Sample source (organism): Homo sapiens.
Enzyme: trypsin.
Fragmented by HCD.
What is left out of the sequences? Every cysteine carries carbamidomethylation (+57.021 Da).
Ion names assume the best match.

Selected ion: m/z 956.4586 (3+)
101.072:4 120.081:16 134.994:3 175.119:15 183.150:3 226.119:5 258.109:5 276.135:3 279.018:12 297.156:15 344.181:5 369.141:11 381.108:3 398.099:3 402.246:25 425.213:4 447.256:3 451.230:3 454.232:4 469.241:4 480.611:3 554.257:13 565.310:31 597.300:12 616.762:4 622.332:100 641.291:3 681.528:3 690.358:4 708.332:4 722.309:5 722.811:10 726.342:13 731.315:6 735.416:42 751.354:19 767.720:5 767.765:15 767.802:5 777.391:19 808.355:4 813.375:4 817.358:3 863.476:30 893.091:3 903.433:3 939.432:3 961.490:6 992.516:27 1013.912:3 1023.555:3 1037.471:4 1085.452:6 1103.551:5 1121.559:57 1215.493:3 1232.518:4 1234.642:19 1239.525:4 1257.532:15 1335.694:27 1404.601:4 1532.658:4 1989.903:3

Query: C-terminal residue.
Arginine, i.e. R.

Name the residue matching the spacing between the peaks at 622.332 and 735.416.
Subtraction gives 113.084, which matches the residue mass of leucine or isoleucine (L/I) (113.084).

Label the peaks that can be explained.
622.332: y5
1121.559: y9
735.416: y6
565.310: y4
863.476: y7
1335.694: y11
992.516: y8
402.246: y3
1234.642: y10
120.081: F immonium
1257.532: b13
175.119: y1
297.156: PGAA internal
554.257: PGAAQE internal
726.342: b8
597.300: b7
1103.551: y9-H2O
226.119: PGA internal
344.181: TLE internal
258.109: QE internal
1532.658: b15
101.072: Q immonium
1404.601: b14
708.332: b8-H2O
425.213: PGAAQ internal
1239.525: b13-H2O
813.375: b9
469.241: b6
276.135: QF internal
451.230: b6-H2O

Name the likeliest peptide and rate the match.
ATPGAAQESSNDQFQTLEEQLGYNLR
How sure: very high